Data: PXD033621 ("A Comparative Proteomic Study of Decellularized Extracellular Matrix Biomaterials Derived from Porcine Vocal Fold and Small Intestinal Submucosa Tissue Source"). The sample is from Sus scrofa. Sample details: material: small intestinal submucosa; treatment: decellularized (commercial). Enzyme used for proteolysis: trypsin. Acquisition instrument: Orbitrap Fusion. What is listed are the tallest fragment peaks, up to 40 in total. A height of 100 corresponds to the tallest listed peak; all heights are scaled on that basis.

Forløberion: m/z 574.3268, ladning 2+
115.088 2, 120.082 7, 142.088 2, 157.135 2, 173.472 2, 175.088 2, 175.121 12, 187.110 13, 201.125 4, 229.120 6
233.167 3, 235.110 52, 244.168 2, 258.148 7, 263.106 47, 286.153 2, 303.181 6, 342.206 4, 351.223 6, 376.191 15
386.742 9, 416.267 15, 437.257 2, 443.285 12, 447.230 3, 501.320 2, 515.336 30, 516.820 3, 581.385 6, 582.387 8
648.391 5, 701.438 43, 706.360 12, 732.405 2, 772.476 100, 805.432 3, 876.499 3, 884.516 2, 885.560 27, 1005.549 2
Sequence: DFIAK[Carboxymethyl]VIQR
Assignment confidence: fair, 75%
Competing matches: another sequence or form (speculative, 25%)
Peak labels: y(1) 175.12, y(2) 303.18, y(3) 416.27, y(4) 515.34, y(5) 701.44, y(5)(2+) 351.22, y(6) 772.48, y(6)(2+) 386.74, y(7) 885.56, y(7)(2+) 443.29, y(8)(2+) 516.82, b(2) 263.11, b(3) 376.19, b(4) 447.23, b(6) 732.41, y(2)-17 286.15, a(2) 235.11, int AK[Carboxymethyl] 258.15, imm. F 120.08